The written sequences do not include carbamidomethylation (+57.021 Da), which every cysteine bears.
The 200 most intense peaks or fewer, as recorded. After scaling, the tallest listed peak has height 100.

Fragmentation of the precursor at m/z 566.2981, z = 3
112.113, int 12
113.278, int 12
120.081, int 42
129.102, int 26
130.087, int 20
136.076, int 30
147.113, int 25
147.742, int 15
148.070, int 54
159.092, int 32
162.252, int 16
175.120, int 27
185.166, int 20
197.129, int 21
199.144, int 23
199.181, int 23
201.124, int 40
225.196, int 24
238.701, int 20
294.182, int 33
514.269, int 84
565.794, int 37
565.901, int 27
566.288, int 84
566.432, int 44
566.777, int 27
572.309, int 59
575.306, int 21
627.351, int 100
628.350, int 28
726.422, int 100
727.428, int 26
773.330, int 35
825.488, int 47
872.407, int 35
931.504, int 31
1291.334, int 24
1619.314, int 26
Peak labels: 147.113 -> y1 | 294.182 -> y2 | 514.269 -> y4 | 627.351 -> y5 | 726.422 -> y6 | 825.488 -> y7 | 773.330 -> b7 | 872.407 -> b8 | 129.102 -> y1-18 | 130.087 -> y1-17 | 199.144 -> internal VV | 120.081 -> immonium F | 136.076 -> immonium Y | 628.350 -> y5 isotope | 727.428 -> y6 isotope
Top hit: ELQESADVVVIGYFK - 99%
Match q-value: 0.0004 | From protein: Protein disulfide-isomerase 2 (pdi-2, Q17770) | Organism: Caenorhabditis elegans

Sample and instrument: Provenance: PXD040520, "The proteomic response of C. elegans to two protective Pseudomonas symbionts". Species sampled: Caenorhabditis elegans. Conditions of this sample: material: whole body; genotype: wild type; treatment: Escherichia coli OP50 (control); time: 12 h post L4 (young adult); medium: peptone-free medium plates. The protease used was trypsin. The fragmentation method was HCD, and the measurements were made on Orbitrap Fusion Lumos.